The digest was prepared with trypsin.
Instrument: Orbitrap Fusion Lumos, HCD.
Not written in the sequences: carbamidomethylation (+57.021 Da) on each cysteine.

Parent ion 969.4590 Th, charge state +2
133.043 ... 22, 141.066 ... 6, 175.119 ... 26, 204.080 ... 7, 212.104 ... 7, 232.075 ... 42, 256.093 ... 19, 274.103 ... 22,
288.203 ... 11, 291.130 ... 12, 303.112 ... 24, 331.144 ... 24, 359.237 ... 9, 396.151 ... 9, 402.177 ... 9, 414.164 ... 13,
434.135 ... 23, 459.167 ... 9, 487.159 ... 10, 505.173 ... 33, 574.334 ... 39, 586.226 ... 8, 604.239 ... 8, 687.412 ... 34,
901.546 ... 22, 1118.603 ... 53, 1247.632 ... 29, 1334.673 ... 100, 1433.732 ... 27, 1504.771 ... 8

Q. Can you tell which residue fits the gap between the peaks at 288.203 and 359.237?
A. Peak-to-peak difference 71.034; matches alanine (A), residue mass 71.037.

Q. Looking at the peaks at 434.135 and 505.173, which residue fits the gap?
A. The difference is 71.038, which corresponds to alanine (A), residue mass 71.037.

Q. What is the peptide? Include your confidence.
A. N(deam)SACAVSEGCTLLSQALR, probability 98%

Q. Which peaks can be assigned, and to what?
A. [(133.043, "immonium C(cam)"), (175.119, "y1"), (204.080, "int AC-CO"), (232.075, "int AC"), (256.093, "b3-H2O"), (274.103, "b3"), (288.203, "y2"), (303.112, "int ACA"), (331.144, "int CAV"), (359.237, "y3"), (402.177, "int ACAV"), (434.135, "b4"), (487.159, "b5-H2O"), (505.173, "b5"), (574.334, "y5"), (586.226, "b6-H2O"), (604.239, "b6"), (687.412, "y6"), (901.546, "y8"), (1118.603, "y10"), (1247.632, "y11"), (1334.673, "y12"), (1433.732, "y13"), (1504.771, "y14")]

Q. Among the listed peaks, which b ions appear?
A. b3, b4, b5 and b6.